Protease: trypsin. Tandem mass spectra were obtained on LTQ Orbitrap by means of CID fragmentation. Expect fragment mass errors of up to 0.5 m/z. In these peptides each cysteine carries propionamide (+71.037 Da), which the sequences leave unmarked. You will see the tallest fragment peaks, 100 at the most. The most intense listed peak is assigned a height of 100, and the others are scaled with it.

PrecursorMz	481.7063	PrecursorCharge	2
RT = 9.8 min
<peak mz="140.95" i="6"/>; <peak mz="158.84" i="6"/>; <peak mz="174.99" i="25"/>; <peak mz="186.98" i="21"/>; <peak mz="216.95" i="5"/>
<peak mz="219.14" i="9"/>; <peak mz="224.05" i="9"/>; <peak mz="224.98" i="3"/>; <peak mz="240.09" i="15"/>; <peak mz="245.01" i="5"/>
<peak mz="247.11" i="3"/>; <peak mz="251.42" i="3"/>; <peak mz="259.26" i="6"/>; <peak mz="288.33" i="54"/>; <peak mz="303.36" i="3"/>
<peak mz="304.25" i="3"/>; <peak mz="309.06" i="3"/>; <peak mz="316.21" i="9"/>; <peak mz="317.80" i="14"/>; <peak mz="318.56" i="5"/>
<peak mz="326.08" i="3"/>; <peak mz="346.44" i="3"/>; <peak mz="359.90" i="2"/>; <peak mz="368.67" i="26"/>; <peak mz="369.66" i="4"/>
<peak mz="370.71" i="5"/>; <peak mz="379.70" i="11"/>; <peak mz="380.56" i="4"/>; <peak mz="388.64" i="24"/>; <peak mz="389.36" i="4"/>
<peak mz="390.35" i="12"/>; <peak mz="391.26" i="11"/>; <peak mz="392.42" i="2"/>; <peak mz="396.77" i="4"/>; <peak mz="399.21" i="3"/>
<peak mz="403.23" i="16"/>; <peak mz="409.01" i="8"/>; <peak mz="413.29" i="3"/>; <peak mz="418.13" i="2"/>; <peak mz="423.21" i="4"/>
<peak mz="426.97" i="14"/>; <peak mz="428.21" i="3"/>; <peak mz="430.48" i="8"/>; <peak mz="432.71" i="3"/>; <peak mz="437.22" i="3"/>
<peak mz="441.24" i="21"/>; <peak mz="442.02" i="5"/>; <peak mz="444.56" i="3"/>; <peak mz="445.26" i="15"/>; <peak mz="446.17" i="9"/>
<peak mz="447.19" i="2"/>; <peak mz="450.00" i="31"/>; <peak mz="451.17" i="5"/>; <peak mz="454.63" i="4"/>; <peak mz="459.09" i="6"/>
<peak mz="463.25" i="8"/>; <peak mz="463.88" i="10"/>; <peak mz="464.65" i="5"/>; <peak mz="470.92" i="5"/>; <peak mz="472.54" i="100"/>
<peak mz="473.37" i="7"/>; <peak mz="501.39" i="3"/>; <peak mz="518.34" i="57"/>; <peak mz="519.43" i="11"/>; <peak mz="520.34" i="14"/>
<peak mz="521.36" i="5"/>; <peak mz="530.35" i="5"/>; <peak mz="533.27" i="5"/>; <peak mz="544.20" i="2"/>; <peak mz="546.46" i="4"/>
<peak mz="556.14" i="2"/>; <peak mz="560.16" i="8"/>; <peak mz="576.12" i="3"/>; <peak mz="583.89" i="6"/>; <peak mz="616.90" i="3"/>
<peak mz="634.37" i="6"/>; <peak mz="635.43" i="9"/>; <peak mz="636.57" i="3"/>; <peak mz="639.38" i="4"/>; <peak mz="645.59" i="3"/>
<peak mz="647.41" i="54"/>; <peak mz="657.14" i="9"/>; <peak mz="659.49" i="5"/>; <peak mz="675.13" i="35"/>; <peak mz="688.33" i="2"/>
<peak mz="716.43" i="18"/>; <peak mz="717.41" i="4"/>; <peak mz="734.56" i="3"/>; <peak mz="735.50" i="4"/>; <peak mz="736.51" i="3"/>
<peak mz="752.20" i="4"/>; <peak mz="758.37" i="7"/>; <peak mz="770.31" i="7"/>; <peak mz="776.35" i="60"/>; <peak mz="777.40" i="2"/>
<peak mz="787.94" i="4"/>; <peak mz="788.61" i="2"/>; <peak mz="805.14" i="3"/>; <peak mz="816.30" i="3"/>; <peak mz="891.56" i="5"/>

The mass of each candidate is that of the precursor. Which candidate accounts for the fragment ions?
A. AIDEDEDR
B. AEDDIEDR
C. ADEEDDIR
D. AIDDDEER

Option C.

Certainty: firm
Fragment ions:
- y1, 174.99
- b2, 186.98
- y2, 288.33
- b3, 316.21
- y6^2, 388.64
- y3, 403.23
- b4, 445.26
- precursor-18^2, 472.54
- y4, 518.34
- y4 M+1, 519.43
- b5, 560.16
- y5, 647.41
- b6-18, 657.14
- b6, 675.13
- y6-18, 758.37
- b7-18, 770.31
- y6, 776.35
- y6 M+1, 777.40